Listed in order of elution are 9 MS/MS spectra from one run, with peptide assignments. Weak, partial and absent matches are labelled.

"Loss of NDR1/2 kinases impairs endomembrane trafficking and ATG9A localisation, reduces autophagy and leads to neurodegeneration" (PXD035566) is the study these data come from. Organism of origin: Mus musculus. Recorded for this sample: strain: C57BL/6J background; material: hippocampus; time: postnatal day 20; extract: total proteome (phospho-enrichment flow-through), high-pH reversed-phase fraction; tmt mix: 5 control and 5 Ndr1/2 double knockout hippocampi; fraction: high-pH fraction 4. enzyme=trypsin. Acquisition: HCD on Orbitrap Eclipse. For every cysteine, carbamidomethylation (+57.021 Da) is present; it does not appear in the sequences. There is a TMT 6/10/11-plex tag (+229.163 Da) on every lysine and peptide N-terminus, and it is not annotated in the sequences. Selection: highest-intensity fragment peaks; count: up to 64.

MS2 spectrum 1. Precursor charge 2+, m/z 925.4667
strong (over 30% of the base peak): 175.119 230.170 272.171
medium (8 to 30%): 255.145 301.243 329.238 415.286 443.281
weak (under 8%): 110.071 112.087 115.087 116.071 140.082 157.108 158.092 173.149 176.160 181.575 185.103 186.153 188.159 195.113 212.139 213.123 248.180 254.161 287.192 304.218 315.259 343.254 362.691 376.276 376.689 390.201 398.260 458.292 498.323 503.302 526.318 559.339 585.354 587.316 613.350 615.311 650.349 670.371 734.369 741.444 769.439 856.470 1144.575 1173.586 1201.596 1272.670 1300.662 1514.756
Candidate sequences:
* VNM(+15.99)SGVSSSNGVVDPR, 90%
Peak annotations:
imm. R-17	112.09
y1-18	157.11
y1-17	158.09
y1	175.12
intact tag	230.17
y2-18	254.16
y2-17	255.15
y2	272.17
a1	301.24
b1	329.24
a2	415.29
b2	443.28
b3-64	526.32
b4-64	613.35
b5-64	670.37
b5	734.37
b6-64	769.44
b7-64	856.47
b10-64	1144.58
y12	1173.59
b11-64	1201.60
b12-64	1300.66
b14-64	1514.76

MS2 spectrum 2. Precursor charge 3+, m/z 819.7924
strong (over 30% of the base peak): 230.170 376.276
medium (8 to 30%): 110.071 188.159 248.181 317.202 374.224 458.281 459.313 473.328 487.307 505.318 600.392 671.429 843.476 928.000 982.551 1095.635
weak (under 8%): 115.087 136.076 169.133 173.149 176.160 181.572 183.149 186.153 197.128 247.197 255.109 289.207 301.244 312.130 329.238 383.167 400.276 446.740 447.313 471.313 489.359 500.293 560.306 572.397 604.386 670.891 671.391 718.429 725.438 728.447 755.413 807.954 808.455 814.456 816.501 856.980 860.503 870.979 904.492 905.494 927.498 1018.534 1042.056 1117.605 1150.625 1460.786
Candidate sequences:
* SGLLAGDRLVEVNGENVEK, 99%
Peak annotations:
intact tag	230.17
a1	289.21
b1	317.20
b2	374.22
y1	376.28
a3	459.31
b3	487.31
b8^2	500.29
y2	505.32
a4	572.40
b4	600.39
y3	604.39
b11^2	670.89
b11^2 M+1	671.39
b5	671.43
y4	718.43
b6	728.45
y12^2	807.95
y12^2 M+1	808.46
b7	843.48
y6	904.49
y6 M+1	905.49
b16^2	927.50
b8-17	982.55
y7	1018.53
b9-17	1095.64
y8	1117.61

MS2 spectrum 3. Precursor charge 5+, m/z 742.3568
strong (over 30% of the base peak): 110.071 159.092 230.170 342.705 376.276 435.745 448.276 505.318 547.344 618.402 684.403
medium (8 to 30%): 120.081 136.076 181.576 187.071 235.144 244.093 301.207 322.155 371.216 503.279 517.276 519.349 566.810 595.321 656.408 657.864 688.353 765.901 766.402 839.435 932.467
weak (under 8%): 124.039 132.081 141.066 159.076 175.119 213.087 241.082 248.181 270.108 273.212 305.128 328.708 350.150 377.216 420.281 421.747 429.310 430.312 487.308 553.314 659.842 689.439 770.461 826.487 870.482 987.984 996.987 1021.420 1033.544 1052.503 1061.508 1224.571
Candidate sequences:
* AFVHWYVGEGM(+15.99)EEGEFSEAREDM(+15.99)AALEK, 99%
Peak annotations:
imm. H	110.07
imm. F	120.08
imm. Y	136.08
int GE-28	159.08
imm. W	159.09
int GE	187.07
intact tag	230.17
int GEG	244.09
a1	273.21
b1	301.21
int WY-28	322.16
b4^2	342.71
int WY	350.15
y1	376.28
a2	420.28
b5^2	435.75
b2	448.28
y2-18	487.31
y2	505.32
b6^2	517.28
a3	519.35
b3	547.34
b7^2	566.81
b8^2	595.32
y3	618.40
a4	656.41
b9^2	659.84
b4	684.40
b10^2	688.35
y4	689.44
b5	870.48
b6	1033.54

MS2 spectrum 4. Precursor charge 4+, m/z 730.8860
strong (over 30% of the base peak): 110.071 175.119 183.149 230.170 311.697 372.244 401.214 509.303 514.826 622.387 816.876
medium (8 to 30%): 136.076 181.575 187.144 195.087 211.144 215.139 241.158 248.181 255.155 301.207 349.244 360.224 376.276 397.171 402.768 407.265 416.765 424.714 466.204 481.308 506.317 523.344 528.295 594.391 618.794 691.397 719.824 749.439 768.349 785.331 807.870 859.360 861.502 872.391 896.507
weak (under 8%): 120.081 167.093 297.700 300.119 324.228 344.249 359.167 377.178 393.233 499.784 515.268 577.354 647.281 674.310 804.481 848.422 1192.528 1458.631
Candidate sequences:
* AAHLPLLTIEPPSDSSVDLSDRSDR, 99%
Peak annotations:
imm. H	110.07
y1	175.12
int LP-28	183.15
int LT-28	187.14
int LP	211.14
int LT	215.14
intact tag	230.17
b3^2	255.16
int PSD	300.12
b1	301.21
b4^2	311.70
int LPL	324.23
a2	344.25
y3-18	359.17
b5^2	360.22
b2	372.24
y3	377.18
int PPSD	397.17
b6^2	416.77
y7^2	424.71
a3	481.31
b3	509.30
b8-18^2	514.83
y4-18	515.27
a4	594.39
y11^2	618.79
b4	622.39
y13^2	719.82
y14^2	768.35
y15-18^2	807.87
y15^2	816.88
y7	848.42
y16-18^2	872.39

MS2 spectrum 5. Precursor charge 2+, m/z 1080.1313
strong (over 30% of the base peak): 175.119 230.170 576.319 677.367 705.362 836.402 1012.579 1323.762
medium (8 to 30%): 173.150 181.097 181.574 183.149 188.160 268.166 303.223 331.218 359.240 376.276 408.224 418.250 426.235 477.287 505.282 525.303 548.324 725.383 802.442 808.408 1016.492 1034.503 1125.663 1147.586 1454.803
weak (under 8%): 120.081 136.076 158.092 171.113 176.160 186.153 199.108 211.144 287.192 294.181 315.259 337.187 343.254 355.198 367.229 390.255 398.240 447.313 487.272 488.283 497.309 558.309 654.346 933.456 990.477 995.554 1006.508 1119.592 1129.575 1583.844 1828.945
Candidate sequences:
* ILESSPGVTEVSIIEK, 60%
Peak annotations:
intact tag	230.17
a1	315.26
b1	343.25
y1	376.28
y2-17	488.28
b8	1012.58
Likely co-fragmented peptide: TSSAEMPTIPLGSAVEAIR (2+, m/z 1080.08): y1 175.12, y3 359.24, b2 418.25, b3 505.28, b4 576.32, b5 705.36, y8 802.44, b6 836.40, b7 933.46, b8 1034.50, y11 1125.66, b9 1147.59, y13 1323.76, y14 1454.80, y15 1583.84, y18 1828.95

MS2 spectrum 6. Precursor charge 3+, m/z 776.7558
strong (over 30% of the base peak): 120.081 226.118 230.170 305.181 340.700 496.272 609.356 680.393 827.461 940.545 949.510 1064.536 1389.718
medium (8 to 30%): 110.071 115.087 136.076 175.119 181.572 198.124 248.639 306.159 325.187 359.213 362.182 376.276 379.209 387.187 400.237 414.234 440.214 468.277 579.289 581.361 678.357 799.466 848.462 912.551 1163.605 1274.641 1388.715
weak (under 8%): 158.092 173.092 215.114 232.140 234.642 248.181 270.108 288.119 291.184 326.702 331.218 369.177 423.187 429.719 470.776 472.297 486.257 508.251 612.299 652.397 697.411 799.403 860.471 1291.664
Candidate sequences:
* EHLAFLPQVDTAVVAEFGR, 99%
Peak annotations:
imm. H	110.07
imm. F	120.08
y1-17	158.09
int TA	173.09
y1	175.12
int PQ-28	198.12
y2-17	215.11
int PQ	226.12
intact tag	230.17
y2	232.14
b2^2	248.64
int DTA-18	270.11
int DTA	288.12
b3^2	305.18
int PQV	325.19
a1	331.22
b4^2	340.70
b1	359.21
y3-17	362.18
y3	379.21
int VDTA	387.19
b5^2	414.23
int PQVD	440.21
a2	468.28
b6^2	470.78
b2	496.27
y4	508.25
y5	579.29
a3	581.36
b3	609.36
int PQVDTA	612.30
a4	652.40
y6	678.36
b4	680.39
a5	799.47
b5	827.46
y8	848.46
a6	912.55
b6	940.55
y9	949.51
y10	1064.54
y11	1163.61
y12-17	1274.64
y12	1291.66
y13	1388.72
y13 M+1	1389.72

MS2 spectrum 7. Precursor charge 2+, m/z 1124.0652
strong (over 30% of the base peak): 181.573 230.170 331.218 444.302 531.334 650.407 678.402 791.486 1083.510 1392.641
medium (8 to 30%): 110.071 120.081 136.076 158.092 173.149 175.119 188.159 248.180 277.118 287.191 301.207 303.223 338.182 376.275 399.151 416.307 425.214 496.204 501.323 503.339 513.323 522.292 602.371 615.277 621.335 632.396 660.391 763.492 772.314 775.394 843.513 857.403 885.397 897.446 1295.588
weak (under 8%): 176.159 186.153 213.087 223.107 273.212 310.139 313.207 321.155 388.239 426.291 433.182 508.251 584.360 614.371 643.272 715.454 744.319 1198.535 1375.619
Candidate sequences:
* TISFIPPDGEFELM(+15.99)SYR, 99%
Peak annotations:
imm. F	120.08
imm. Y	136.08
y1-17	158.09
y1	175.12
int PD	213.09
intact tag	230.17
int EF	277.12
a1	303.22
int PPD	310.14
y2-17	321.16
b1	331.22
y2	338.18
int PDGE	399.15
a2	416.31
y3	425.21
b2-18	426.29
b2	444.30
int PPDGE	496.20
a3	503.34
y4-64	508.25
b3-18	513.32
b3	531.33
y5-64	621.34
int PPDGEF	643.27
a4	650.41
b4-18	660.39
b4	678.40
a5	763.49
b5	791.49
y7-64	897.45
y9-64	1083.51
y10-64	1198.54
y11-64	1295.59
y12-64	1392.64

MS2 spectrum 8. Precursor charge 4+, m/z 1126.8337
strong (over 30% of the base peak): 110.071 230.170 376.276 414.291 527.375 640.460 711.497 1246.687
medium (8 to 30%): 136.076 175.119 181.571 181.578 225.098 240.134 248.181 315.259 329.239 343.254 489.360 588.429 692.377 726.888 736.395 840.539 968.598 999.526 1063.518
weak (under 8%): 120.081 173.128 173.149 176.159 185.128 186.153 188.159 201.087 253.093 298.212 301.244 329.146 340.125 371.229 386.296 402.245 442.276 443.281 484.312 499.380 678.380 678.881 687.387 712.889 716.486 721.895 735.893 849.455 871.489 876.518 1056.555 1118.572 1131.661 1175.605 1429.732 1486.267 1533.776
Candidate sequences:
* LAILAEQYDHSINEM(+15.99)LSTQALRLDEAQEAECQVLK, 99%
Peak annotations:
imm. H	110.07
imm. Y	136.08
int AI	185.13
int AE	201.09
int HS	225.10
intact tag	230.17
int DH	253.09
int AIL	298.21
a1	315.26
int AEQ	329.15
int DHS	340.13
b1	343.25
y1	376.28
a2	386.30
b2	414.29
y2	489.36
a3	499.38
b3	527.38
y3	588.43
b4	640.46
b10^2	692.38
b5	711.50
y4	716.49
b11-18^2	726.89
b11^2	735.89
b11^2 M+1	736.40
b6	840.54
b13^2	849.46
y5	876.52
b7	968.60
b8	1131.66
b9	1246.69
b24^2	1486.27
y11	1533.78

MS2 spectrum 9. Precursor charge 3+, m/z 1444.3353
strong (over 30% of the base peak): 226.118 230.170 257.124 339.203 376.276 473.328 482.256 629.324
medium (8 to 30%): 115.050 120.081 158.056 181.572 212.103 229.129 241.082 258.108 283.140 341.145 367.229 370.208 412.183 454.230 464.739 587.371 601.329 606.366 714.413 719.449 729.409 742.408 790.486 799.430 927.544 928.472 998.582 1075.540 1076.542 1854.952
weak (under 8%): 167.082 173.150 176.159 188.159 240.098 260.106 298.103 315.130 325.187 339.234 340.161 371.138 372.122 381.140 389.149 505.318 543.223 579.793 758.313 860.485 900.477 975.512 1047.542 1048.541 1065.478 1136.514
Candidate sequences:
* HDFIGEFTSTFQEMQEGTANPGQEMQWDCINPK, 90%
Peak annotations:
imm. F	120.08
int NP	212.10
intact tag	230.17
int QE-18	240.10
int QE	258.11
int MQ	260.11
int ANP	283.14
int QEG	315.13
int INP	325.19
a1	339.23
int ANPG	340.16
b1	367.23
int QEM-18	371.14
y1	376.28
int QEM	389.15
int PGQE	412.18
b6^2	464.74
y2	473.33
b2	482.26
int PGQEM	543.22
b8-18^2	579.79
y3	587.37
a3	601.33
b3	629.32
a4	714.41
b4	742.41
b5	799.43
y5	860.49
a6	900.48
b6	928.47
y6	975.51
a7	1047.54
a7 M+1	1048.54
b7	1075.54
b7 M+1	1076.54